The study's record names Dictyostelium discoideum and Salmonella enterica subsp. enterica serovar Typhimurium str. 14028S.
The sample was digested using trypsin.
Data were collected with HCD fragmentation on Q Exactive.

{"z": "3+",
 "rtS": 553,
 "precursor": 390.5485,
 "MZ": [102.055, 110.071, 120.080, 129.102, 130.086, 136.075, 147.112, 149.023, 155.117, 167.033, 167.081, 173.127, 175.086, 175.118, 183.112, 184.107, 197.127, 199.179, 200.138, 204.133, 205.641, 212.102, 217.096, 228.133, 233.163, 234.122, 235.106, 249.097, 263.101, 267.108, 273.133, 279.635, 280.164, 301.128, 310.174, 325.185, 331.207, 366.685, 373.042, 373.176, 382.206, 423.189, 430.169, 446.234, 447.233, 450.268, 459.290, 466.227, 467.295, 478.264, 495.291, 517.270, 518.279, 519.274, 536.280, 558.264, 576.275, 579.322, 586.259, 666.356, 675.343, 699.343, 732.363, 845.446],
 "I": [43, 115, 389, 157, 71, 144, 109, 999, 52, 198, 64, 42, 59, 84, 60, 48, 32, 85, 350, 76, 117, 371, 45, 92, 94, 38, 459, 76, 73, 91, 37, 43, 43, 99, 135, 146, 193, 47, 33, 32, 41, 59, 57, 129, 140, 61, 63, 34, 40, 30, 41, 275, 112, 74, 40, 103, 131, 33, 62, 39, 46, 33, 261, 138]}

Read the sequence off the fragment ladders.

The uncharged mass of the precursor at m/z 390.5485 (3+) is 1168.624 Da.

The y series is read from the C-terminus and starts from water plus a proton (19.018):
y1 147.112: +128.094 = K
y2 310.174: +163.062 = Y
y3 447.233: +137.059 = H
y4 576.275: +129.042 = E
y5 675.343: +99.068 = V
y6 732.363: +57.020 = G
y7 845.446: +113.083 = L/I
Beyond the last y ion, up to the whole peptide (MH+): 324.18 = a stretch of undetermined residues

The b series is read from the N-terminus and starts from a proton (1.007):
b2 212.102: +211.095 = a mass that would fit N + P
b3 325.185: +113.083 = L/I
b5 495.291: +170.106 = a mass that would fit A + V, or G + L/I

From these steps alone: (211.095 Da)LLGVEHYK. L = Leu or Ile.

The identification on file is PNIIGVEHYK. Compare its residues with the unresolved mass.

211.095 Da is PN, whose residues add up to 211.096.
The whole peptide comes to 1168.624 Da, against 1168.624 measured.

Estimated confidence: 0.99
Peaks accounted for:
  102.055 immonium E
  110.071 immonium H
  129.102 y1-H2O
  130.086 y1-NH3
  136.075 immonium Y
  147.112 y1
  184.107 a2
  212.102 b2
  279.635 y4-H2O²⁺
  310.174 y2
  325.185 b3
  366.685 y6²⁺
  430.169 internal EHY
  447.233 y3
  467.295 a5
  478.264 b5-NH3
  495.291 b5
  558.264 y4-H2O
  576.275 y4
  675.343 y5
  732.363 y6
  845.446 y7